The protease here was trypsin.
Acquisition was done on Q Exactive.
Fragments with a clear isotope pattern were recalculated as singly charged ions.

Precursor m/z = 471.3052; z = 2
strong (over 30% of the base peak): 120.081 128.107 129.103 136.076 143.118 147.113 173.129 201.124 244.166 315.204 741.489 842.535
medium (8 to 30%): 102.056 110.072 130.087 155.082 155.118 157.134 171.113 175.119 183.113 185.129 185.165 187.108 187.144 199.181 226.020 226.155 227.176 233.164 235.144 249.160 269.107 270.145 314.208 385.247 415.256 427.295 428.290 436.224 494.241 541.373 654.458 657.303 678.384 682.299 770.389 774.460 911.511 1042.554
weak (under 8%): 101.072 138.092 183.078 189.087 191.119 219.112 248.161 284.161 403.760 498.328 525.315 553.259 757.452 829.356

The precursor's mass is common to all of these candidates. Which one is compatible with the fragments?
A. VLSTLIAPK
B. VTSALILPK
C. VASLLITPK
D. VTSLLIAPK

Option D, VTSLLIAPK. Tally of matched b and y ions: 6 for A, 6 for B, 4 for C and 9 for D.

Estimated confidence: confident, 99%
Peak assignments: 129.103 [y1-H2O], 130.087 [y1-NH3], 147.113 [y1], 157.134 [int(IA-CO)], 173.129 [a2], 183.113 [b2-H2O], 185.129 [int(IA)], 189.087 [int(TS)], 199.181 [int(LL-CO)], 201.124 [b2], 226.155 [y2-H2O], 227.176 [int(LL)], 244.166 [y2], 270.145 [b3-H2O], 314.208 [int(SLL)], 315.204 [y3], 415.256 [int(TSLL)], 427.295 [int(SLLI)], 428.290 [y4], 541.373 [y5], 654.458 [y6], 741.489 [y7], 842.535 [y8]